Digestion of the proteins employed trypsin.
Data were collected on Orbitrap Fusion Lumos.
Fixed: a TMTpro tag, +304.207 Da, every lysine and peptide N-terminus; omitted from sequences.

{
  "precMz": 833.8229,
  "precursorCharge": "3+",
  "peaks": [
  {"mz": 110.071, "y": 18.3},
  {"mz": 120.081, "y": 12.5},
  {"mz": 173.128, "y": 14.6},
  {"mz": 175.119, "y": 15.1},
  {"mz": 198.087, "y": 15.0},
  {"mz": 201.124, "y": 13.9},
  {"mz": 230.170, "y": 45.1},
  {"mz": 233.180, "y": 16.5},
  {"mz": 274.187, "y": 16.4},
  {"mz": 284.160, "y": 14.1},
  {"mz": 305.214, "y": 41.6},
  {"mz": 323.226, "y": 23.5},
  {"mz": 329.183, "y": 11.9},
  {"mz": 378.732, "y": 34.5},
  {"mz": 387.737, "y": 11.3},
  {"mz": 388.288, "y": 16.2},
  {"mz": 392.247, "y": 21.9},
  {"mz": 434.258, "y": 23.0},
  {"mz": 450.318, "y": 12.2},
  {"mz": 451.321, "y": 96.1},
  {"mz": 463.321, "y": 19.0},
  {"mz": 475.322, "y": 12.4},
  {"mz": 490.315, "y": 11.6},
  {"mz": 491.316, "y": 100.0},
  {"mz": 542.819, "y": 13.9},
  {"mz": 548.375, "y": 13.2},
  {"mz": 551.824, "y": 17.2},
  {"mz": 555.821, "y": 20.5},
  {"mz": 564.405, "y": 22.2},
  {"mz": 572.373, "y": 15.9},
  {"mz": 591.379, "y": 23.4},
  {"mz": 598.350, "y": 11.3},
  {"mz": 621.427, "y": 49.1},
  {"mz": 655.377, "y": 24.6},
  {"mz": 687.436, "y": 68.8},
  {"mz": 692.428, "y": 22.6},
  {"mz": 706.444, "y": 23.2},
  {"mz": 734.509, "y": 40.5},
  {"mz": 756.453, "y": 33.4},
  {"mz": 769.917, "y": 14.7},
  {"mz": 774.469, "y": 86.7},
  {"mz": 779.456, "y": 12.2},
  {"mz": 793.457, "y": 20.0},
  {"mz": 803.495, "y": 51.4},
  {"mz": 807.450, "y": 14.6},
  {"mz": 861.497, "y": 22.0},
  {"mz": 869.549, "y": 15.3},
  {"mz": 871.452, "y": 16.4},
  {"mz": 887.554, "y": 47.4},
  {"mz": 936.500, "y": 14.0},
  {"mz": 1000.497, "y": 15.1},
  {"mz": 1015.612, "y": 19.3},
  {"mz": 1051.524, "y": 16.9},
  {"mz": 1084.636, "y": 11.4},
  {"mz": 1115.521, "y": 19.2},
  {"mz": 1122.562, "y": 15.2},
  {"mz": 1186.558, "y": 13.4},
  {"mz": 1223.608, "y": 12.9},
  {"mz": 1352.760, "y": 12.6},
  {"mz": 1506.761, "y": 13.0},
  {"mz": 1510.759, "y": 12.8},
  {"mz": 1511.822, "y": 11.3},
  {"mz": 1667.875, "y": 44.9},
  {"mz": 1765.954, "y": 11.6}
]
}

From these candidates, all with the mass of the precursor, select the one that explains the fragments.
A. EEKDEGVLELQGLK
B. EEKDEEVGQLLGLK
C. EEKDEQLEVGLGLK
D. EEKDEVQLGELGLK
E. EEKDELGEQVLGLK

Option E, EEKDELGEQVLGLK. Count of matched b and y ions: 5 for A, 7 for B, 7 for C, 7 for D and 9 for E.

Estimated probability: 99%
Explained peaks:
- 451.321: y1+
- 564.405: y2+
- 621.427: y3+
- 734.509: y4+
- 434.258: b1+
- 555.821: b4++
- 1352.760: b6+
- 769.917: b8++
- 1765.954: b10+
- 305.214: whole tag